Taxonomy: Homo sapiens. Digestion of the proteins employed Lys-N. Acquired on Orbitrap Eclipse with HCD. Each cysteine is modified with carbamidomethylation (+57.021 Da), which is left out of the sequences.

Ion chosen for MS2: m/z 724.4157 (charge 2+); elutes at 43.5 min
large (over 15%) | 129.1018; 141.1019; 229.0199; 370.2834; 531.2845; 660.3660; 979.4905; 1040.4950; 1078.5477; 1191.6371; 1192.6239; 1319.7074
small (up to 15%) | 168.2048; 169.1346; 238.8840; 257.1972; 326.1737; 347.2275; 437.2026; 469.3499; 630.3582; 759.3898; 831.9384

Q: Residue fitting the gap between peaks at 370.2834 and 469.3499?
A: Peak-to-peak difference 99.0665; matches valine (V), residue mass 99.0684.

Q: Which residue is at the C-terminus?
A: Glutamate, written E.

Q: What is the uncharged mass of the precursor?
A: From (m/z − 1.00728) × 2 we get 1446.817 Da.

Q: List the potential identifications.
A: KKLVGYLDRNLE
Confidence in the match: confident, 99%

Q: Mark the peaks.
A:
m/z 257.1972: b2
m/z 370.2834: b3
m/z 469.3499: b4
m/z 531.2845: y4
m/z 660.3660: y11 2+
m/z 759.3898: y6
m/z 979.4905: y8
m/z 1078.5477: y9
m/z 1191.6371: y10
m/z 1319.7074: y11